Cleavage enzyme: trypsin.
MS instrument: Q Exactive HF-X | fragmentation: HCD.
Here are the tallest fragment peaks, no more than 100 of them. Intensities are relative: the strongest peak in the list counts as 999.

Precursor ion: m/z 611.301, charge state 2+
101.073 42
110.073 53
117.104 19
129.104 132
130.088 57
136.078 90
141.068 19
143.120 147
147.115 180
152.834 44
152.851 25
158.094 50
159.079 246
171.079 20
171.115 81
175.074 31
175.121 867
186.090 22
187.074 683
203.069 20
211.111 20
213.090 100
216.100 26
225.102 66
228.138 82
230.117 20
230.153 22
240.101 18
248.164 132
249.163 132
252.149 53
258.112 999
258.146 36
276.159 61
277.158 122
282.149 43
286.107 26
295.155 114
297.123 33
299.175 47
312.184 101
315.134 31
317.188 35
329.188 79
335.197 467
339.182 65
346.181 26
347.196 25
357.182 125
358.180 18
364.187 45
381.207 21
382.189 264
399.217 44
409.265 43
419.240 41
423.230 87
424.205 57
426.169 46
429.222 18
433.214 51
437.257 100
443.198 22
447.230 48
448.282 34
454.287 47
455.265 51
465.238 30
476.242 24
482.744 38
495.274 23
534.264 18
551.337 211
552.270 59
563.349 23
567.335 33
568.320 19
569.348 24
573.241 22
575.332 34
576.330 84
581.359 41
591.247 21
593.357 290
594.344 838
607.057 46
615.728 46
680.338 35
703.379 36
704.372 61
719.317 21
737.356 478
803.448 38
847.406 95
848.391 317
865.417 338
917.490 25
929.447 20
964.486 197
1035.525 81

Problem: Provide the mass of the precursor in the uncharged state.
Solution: The value is 1220.587 Da, the product of (m/z − 1.00728) and 2.

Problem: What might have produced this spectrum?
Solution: {"DAAVQGQEFEK": "firm"}

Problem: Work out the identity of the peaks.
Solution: b3 = 258.112 | b2 = 187.074 | y6 = 737.356 | y7 = 865.417 | y7-NH3 = 848.391 | a2 = 159.079 | y8 = 964.486 | y1 = 147.115 | internal-AV-CO = 143.120 | y1-H2O = 129.104 | b4 = 357.182 | y7-H2O = 847.406 | y3 = 423.230 | internal-VQ = 228.138 | y9 = 1035.525 | internal-AV = 171.115 | a4 = 329.188 | y2 = 276.159 | y4 = 552.270 | y1-NH3 = 130.088 | y7-H2O^2 = 424.205 | y7^2 = 433.214 | internal-QG-CO = 158.094 | internal-AVQ = 299.175 | Q immonium = 101.073 | y8^2 = 482.744 | y2-H2O = 258.146 | y5 = 680.338 | internal-GQE-H2O = 297.123 | internal-GQE = 315.134 | internal-QGQE = 443.198 | internal-QG = 186.090 | a3 = 230.117 | b3-H2O = 240.101 | y4-H2O = 534.264

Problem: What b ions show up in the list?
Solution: b2, b3 and b4.

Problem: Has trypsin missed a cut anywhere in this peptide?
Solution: No missed cleavages.

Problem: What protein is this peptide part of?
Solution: ATP-dependent Clp protease ATP-binding subunit (CNY62_06330, A0A1D2KCM1, Brochothrix thermosphacta), residues 427 to 437 (other genes whose proteins hold it: 1).

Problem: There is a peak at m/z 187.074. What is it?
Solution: The annotation at m/z 187.074 is b2, which stands for the first 2 residues (DA), charge 1+.